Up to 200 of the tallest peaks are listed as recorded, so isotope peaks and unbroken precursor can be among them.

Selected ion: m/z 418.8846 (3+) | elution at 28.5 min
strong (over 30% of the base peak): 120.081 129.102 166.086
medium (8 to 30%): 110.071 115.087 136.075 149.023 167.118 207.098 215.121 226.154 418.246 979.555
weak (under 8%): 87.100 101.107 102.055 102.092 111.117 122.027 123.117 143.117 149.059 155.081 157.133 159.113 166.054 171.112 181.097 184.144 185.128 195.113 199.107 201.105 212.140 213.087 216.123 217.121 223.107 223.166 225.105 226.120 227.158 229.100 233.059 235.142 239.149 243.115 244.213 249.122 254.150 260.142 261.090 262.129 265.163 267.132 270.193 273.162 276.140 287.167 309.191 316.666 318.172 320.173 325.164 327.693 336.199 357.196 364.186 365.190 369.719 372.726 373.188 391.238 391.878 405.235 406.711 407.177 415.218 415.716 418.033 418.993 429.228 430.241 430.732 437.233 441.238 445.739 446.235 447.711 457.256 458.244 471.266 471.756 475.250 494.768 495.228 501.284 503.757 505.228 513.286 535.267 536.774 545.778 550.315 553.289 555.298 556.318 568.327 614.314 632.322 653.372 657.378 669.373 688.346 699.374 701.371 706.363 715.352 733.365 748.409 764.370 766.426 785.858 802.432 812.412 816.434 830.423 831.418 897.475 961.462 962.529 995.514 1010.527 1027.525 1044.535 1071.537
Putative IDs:
  KMPKM(ox)KMPTF | 95%
Modifications: oxidation on M5 | Formula: C56H95N13O13S3 | Theoretical neutral mass: 1253.6334 Da | Precursor mass error: -1.2 ppm | Share of listed intensity explained: 35% | Observed mass: 1253.632 Da
Fragment assignments:
* 120.081 = imm F
* 166.086 = y1
* 243.115 = b2-17
* 995.514 = y8
* 364.186 = y3
* 267.132 = y2
* 632.322 = b5
* 260.142 = b2
* 101.107 = a1
* 568.327 = b5-64
* 614.314 = b5-18
* 357.196 = b3
* 407.177 = internal M(ox)KM
* 446.235 = b7^2+
* 1071.537 = b9-18
* 249.122 = y2-18
* 706.363 = y6-64
* 365.190 = y3 13C
* 458.244 = internal KMPT
* 373.188 = internal PKM(ox)
* 501.284 = internal PKM(ox)K
* 316.666 = b5^2+
* 494.768 = b8^2+
* 495.228 = y4
* 437.233 = b7-18^2+
* 536.774 = b9-17^2+

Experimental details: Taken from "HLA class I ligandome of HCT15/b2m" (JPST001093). The origin of the sample is Homo sapiens. The spectra come from peptides that were not subjected to protease digestion. The measurements were made on Q Exactive.